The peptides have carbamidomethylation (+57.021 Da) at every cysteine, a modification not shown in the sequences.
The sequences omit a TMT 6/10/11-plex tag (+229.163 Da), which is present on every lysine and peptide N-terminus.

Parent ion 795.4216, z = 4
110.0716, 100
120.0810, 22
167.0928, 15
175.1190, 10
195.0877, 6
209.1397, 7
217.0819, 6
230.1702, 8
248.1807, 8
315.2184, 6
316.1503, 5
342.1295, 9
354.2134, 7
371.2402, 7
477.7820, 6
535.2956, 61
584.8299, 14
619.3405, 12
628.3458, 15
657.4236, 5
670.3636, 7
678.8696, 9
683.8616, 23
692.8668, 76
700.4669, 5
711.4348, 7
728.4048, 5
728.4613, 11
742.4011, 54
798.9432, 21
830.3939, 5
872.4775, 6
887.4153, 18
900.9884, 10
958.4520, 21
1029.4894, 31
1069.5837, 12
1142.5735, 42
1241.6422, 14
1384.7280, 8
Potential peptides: {"RATVAPEDVSEVIFGHVLAAGCGQNPVR": "confident"}
Modified residues: only the fixed ones; Molecular formula: C135[13C]4H225N40[15N]O42S; Monoisotopic mass: 3177.6556 Da; Precursor error: +0.5 ppm; Bond coverage: 20 of 27; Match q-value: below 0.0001; Source protein: Acetyl-CoA acetyltransferase, cytosolic (ACAT2, Q9BWD1); Protein positions: 44-71; Species: Homo sapiens; Neutral mass: 3177.657 Da
Annotated peaks:
  175.1190 y_1 +R
  371.2402 y_3 +PV
  670.3636 y_6 +GQN
  830.3939 y_7 +C
  887.4153 y_8 +G
  958.4520 y_9 +A
  1029.4894 y_10 +A
  1142.5735 y_11 +L
  1241.6422 y_12 +V
  657.4236 b_4
  728.4613 b_5 +A
  477.7820 b_7++ +PE
  1069.5837 b_8 +D
  535.2956 b_8++
  584.8299 b_9++ +V
  628.3458 b_10++ +S
  1384.7280 b_11 +E
  692.8668 b_11++
  742.4011 b_12++ +V
  798.9432 b_13++ +I
  872.4775 b_14++ +F
  900.9884 b_15++ +G
  354.2134 y_3-NH3
  711.4348 b_5-NH3
  619.3405 b_10-H2O++
  683.8616 b_11-H2O++
  700.4669 a_5
  167.0928 internal-GH-CO
  195.0877 internal-GH
  217.0819 internal-SE
  316.1503 internal-VSE
  342.1295 internal-PED
  110.0716 immonium H
  120.0810 immonium F
  230.1702 whole tag

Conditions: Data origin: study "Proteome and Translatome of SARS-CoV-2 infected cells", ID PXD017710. The sample was sourced from Homo sapiens. Sample details: run type: fraction series; material: cells; fraction: 6. Protease for the digest: trypsin. Instrument: Q Exactive HF, HCD.